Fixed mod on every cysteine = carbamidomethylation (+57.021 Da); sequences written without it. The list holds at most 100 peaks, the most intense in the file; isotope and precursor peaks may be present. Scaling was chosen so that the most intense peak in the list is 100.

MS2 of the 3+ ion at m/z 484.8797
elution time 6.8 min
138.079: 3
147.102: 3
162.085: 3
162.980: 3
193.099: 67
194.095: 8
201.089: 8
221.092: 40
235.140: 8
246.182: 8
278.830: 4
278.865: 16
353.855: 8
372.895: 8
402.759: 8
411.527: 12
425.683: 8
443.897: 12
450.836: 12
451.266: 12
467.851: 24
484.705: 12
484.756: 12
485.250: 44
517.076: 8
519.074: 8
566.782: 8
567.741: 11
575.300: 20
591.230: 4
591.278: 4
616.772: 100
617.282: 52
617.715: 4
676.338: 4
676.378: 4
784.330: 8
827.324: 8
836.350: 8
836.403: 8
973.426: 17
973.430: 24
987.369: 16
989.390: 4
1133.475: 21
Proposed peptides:
* GYVCHCTAEEVK - 99%
Modifications: only the fixed ones | Mass error: -0.0 ppm | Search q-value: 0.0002 | Neutral mass: 1451.617 Da
Assignments: {"193.099": "a2", "201.089": "internal AE", "221.092": "b2", "246.182": "y2", "575.300": "y5", "616.772": "y10++", "676.338": "y6", "973.430": "y8", "1133.475": "y9"}

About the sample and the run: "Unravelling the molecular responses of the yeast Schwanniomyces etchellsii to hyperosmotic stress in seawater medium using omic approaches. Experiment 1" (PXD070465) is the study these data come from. The sample: organism: Schwanniomyces etchellsii; strain: CECT 11406; material: yeast cells. Protease used: trypsin. MS instrument: TripleTOF 6600+.